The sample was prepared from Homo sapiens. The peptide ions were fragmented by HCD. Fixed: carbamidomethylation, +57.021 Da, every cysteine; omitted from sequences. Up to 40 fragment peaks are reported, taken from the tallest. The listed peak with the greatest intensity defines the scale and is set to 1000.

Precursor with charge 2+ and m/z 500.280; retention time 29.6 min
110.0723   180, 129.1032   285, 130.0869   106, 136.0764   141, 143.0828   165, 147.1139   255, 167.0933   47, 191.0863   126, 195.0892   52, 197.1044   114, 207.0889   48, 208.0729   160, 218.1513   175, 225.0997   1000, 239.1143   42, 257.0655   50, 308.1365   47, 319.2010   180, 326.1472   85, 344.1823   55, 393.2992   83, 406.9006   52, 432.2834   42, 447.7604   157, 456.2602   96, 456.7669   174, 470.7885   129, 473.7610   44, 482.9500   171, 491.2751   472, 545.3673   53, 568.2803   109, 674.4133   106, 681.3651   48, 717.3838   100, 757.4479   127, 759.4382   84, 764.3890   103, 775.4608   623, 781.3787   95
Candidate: SHTELLTAK (high)
Molecular formula: C43H74N12O15
Calculated monoisotopic mass: 998.5397 Da
Share of listed intensity explained: 74%
Cleavages seen: 8 of 8
Protein's organism: Homo sapiens
Measured neutral mass: 998.545 Da
Explained peaks:
y1: 147.1139
y2: 218.1513
y3: 319.2010
y4: 432.2834
y5: 545.3673
y6: 674.4133
y7: 775.4608
y8 2+: 456.7669
b2: 225.0997
b3: 326.1472
b5: 568.2803
b6: 681.3651
y1-H2O: 129.1032
y1-NH3: 130.0869
y7-H2O: 757.4479
y8-H2O 2+: 447.7604
b2-H2O: 207.0889
b3-H2O: 308.1365
b7-H2O: 764.3890
a2: 197.1044
prec-H2O 2+: 491.2751
int(HT): 239.1143
int(TEL): 344.1823
Imm-H: 110.0723